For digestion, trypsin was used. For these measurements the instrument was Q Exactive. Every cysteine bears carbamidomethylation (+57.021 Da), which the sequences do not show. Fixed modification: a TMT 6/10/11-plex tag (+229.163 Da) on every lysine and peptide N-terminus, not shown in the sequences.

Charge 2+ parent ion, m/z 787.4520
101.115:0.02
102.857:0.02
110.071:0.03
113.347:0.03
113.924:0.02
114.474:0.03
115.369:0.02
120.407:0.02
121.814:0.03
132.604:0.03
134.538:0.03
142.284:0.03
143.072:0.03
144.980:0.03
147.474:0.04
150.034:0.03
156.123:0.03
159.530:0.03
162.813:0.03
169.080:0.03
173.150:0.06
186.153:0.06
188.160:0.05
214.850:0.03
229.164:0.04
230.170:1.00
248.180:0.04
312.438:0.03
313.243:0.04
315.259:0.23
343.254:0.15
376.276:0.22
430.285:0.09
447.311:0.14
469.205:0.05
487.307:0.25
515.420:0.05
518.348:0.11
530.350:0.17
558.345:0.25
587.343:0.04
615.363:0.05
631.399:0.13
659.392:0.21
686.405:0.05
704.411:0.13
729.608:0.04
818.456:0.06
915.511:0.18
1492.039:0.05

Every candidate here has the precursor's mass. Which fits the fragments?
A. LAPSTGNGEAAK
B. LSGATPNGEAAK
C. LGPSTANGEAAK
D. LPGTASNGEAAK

Chosen: B (LSGATPNGEAAK).

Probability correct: 99%
Peaks accounted for: 376.276 (y1) | 447.311 (y2) | 518.348 (y3) | 704.411 (y5) | 818.456 (y6) | 915.511 (y7) | 343.254 (b1) | 430.285 (b2) | 487.307 (b3) | 558.345 (b4) | 659.392 (b5) | 686.405 (y5-H2O) | 315.259 (a1) | 530.350 (a4) | 631.399 (a5) | 469.205 (int PNGEA) | 230.170 (whole tag)